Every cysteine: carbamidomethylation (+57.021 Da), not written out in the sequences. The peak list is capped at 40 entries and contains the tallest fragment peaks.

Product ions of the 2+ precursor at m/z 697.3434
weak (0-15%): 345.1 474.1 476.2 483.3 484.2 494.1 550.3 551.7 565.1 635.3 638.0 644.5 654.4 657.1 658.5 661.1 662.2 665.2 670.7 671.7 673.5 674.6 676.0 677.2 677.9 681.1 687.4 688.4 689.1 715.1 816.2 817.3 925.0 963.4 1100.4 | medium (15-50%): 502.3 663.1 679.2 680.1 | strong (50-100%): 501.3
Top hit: FFANM[Oxidation]ISTTAFK
ID confidence: fairly high, 90%
Modified residues: oxidation on M5 | Calculated mass: 1392.6748 Da | Error: -1.8 ppm | Intensity explained: 6% | Bond coverage: 2 of 11 | Protein match: EGF-like domain-containing protein (PMACD_LOCUS4156, A0A821Q2U6) | Location: 610-621 | Stretches of unproven order: F1-I6, S7-A10, F11-K12
Identified fragments: 688.4 is precursor-18(2+); 654.4 is y_6; 1100.4 is b_10

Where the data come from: Sample from Pieris rapae rapae. Sample details: health: wild-caught adult male. Protein cleavage by trypsin. Instrument used: Orbitrap Fusion Lumos. Fragmentation used: CID. Low-resolution MS/MS; allow 0.5 m/z on fragment masses.